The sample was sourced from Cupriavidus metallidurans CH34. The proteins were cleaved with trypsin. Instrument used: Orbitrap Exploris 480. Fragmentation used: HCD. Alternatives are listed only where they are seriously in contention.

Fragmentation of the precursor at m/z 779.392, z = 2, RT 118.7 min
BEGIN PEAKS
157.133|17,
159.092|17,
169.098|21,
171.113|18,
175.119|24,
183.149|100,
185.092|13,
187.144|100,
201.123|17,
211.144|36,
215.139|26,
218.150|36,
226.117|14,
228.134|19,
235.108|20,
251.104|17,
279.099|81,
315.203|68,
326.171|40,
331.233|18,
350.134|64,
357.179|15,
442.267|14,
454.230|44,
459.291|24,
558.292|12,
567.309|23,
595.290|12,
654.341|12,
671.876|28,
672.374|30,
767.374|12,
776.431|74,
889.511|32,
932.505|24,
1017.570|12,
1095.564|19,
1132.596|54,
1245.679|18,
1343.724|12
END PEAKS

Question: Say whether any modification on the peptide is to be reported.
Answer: No reportable modification.

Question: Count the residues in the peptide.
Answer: Number of residues: 14.

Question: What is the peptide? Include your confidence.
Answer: YDAIYFGAVGWPAK
P(correct): 99%

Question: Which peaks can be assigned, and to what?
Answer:
159.092: Imm-W
201.123: y2-NH3
218.150: y2
228.134: int. GAV
251.104: a2
279.099: b2
315.203: y3
350.134: b3
932.505: y9
1095.564: y10
Probably co-isolated: TLPLDQISMVQLAK, charge 2, m/z 778.94; its peaks: b2 215.139, y3 331.233, y4 459.291, y7 776.431, y9 1017.570